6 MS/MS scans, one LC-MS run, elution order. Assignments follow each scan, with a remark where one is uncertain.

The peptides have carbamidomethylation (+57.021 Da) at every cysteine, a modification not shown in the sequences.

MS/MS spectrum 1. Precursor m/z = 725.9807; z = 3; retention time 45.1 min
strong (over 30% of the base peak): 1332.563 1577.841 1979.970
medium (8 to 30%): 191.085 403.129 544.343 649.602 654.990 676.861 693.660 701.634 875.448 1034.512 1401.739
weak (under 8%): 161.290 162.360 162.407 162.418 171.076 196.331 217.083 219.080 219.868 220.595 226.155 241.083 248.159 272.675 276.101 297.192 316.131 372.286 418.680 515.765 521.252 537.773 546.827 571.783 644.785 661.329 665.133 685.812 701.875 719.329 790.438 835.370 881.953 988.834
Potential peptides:
#1 SMS(ph)DPKPLS(ph)PTSEDPAKTK, 0.70
#2 S(ph)MSDPKPLS(ph)PTSEDPAKTK, 0.10
#3 SMS(ph)DPKPLSPT(ph)SEDPAKTK, 0.05
Peak labels (top candidate):
191.085 → a(2)
219.080 → b(2)
248.159 → y(2)
272.675 → y(5)^2
297.192 → int PAK
403.129 → b(4)-H3PO4
544.343 → y(5)
571.783 → y(11)-H3PO4^2
676.861 → y(13)-H3PO4^2
875.448 → y(8)
1577.841 → y(15)-H3PO4

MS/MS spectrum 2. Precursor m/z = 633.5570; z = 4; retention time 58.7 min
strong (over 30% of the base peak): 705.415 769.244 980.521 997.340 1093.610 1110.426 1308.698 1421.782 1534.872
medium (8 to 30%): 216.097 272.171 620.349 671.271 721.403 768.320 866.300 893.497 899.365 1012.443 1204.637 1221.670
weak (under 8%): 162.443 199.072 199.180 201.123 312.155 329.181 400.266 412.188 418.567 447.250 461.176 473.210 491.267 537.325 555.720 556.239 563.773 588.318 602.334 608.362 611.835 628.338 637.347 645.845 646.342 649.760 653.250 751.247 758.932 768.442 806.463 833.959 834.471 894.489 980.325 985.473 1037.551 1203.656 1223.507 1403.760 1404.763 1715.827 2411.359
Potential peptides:
#1 EEVQSSQEILSS(ph)IQPHSSPQIK, 0.30
#2 EEVQS(ph)SQEILSSIQPHSSPQIK, 0.15
#3 EEVQSS(ph)QEILSSIQPHSSPQIK, 0.10
Peak labels (top candidate):
447.250 → y(8)^2
602.334 → y(11)-H3PO4^2
645.845 → y(12)-H3PO4^2
758.932 → y(14)-H3PO4^2
893.497 → y(8)
899.365 → b(8)-H2O
1012.443 → b(9)-H2O
1203.656 → y(11)-H3PO4
1403.760 → y(13)-H3PO4
1404.763 → y(13)-H3PO4 iso1

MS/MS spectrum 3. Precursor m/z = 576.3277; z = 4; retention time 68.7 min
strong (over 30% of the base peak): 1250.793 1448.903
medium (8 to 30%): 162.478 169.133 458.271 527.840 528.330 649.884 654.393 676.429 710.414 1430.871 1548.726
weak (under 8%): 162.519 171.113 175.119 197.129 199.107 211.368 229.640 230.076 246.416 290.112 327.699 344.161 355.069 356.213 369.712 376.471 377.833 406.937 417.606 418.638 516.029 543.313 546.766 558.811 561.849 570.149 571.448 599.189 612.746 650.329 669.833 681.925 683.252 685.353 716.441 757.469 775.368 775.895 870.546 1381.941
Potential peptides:
#1 LKSGSTS(ph)LPTPVALITKPQRK, 0.30
#2 LKSGS(ph)TSLPTPVALITKPQRK, 0.20
#3 LKS(ph)GSTSLPTPVALITKPQRK, 0.20
#4 LKSGST(ph)SLPTPVALITKPQRK, 0.15
Peak labels (top candidate):
169.133 → int PV-CO
171.113 → int VA
197.129 → int PV
199.107 → int PT
417.606 → y(11)^3
527.840 → y(9)^2
528.330 → y(4)
676.429 → y(12)^2
716.441 → y(13)-NH3^2
757.469 → y(6)
870.546 → y(7)
1250.793 → y(11)
1430.871 → y(13)-H2O
1448.903 → y(13)

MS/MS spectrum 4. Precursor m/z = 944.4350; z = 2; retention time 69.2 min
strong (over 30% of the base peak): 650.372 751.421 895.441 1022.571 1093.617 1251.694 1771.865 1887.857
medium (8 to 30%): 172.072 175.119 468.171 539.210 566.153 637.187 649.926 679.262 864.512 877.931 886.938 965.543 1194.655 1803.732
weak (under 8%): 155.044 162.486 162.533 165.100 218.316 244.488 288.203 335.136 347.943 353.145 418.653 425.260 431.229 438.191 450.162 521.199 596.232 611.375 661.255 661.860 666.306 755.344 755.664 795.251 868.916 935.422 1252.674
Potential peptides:
#1 (pyro)-QAST(ph)DAGTAGTLTPQHIR, 0.75
#2 (pyro)-QAS(ph)TDAGTAGTLTPQHIR, 0.20
Peak labels (top candidate):
175.119 → y(1)
288.203 → y(2)
353.145 → b(4)-H3PO4
425.260 → y(3)
468.171 → b(5)-H3PO4
539.210 → b(6)-H3PO4
566.153 → b(5)
596.232 → b(7)-H3PO4
637.187 → b(6)
650.372 → y(5)
661.860 → y(13)^2
751.421 → y(6)
795.251 → b(8)
864.512 → y(7)
895.441 → prec-H3PO4^2
935.422 → prec-H2O^2
965.543 → y(8)
1022.571 → y(9)
1093.617 → y(10)
1194.655 → y(11)
1251.694 → y(12)
1887.857 → prec

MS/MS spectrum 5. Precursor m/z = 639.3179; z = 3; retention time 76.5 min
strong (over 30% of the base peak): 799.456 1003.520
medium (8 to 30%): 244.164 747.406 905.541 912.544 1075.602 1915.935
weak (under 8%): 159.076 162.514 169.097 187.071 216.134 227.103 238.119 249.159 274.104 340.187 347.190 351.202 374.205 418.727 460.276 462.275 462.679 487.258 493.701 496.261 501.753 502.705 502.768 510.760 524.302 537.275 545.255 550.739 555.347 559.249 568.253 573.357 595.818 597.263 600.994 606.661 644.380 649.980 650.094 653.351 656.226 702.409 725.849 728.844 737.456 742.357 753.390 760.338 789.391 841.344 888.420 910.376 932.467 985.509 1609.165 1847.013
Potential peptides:
#1 KSS(ph)TGDGKYLPELLAEK, 0.60
#2 KSST(ph)GDGKYLPELLAEK, 0.30
#3 KS(ph)STGDGKYLPELLAEK, 0.05
Peak labels (top candidate):
159.076 → int TG
216.134 → b(2)
227.103 → int PE
274.104 → int TGD
340.187 → int LPE
347.190 → y(3)
374.205 → int YLP
460.276 → y(4)
493.701 → b(9)-H2O^2
502.705 → b(9)^2
550.739 → b(10)-NH3^2
555.347 → y(5)-H2O
559.249 → b(10)^2
573.357 → y(5)
606.661 → prec-H3PO4^3
653.351 → int PELLAE
656.226 → b(6)
702.409 → y(6)
728.844 → b(13)^2
799.456 → y(7)
841.344 → b(8)
912.544 → y(8)
1075.602 → y(9)
1915.935 → prec

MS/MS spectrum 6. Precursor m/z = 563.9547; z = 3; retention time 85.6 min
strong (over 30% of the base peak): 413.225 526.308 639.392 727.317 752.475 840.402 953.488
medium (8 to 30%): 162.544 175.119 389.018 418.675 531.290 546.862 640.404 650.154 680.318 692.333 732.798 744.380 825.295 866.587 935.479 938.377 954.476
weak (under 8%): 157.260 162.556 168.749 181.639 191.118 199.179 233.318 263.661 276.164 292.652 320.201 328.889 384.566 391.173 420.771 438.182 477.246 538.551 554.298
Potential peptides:
#1 S(ph)RPASMDLLLLHTR, 0.50
#2 SRPAS(ph)MDLLLLHTR, 0.50
Peak labels (top candidate):
162.556 → b(2)^2
175.119 → y(1)
263.661 → y(4)^2
276.164 → y(2)
320.201 → y(5)^2
413.225 → y(3)
477.246 → b(9)-H3PO4^2
526.308 → y(4)
531.290 → prec-H3PO4^3
639.392 → y(5)
727.317 → b(7)-H3PO4
752.475 → y(6)
825.295 → b(7)
840.402 → b(8)-H3PO4
938.377 → b(8)
953.488 → b(9)-H3PO4

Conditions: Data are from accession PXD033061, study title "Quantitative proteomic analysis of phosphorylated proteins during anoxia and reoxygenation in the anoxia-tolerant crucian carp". Source species: Carassius carassius. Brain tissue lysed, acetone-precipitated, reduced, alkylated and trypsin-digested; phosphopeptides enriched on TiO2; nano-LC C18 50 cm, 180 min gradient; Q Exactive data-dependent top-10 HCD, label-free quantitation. The digestion used trypsin. Source instrument: Q Exactive.